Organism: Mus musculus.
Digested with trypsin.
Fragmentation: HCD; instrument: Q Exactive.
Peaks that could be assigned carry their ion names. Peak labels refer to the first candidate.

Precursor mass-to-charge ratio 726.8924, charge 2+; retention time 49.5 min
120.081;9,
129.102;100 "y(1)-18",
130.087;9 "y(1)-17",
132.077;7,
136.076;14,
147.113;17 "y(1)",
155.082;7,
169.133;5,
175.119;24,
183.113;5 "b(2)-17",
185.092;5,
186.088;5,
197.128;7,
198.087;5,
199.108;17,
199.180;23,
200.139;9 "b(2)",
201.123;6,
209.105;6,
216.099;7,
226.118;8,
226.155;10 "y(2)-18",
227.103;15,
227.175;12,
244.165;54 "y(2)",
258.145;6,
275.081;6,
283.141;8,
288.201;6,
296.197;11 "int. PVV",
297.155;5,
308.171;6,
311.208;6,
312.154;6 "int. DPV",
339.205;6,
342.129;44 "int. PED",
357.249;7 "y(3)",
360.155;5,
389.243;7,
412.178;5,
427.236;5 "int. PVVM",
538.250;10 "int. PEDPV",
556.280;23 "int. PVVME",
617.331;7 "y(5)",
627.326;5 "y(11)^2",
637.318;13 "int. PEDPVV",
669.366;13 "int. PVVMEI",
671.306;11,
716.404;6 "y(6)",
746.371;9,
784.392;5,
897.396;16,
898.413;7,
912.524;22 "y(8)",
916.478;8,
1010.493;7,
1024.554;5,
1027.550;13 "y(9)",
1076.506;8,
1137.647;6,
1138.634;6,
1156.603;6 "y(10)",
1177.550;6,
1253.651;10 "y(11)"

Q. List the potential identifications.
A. AKPEDPVVMEIPK (0.99)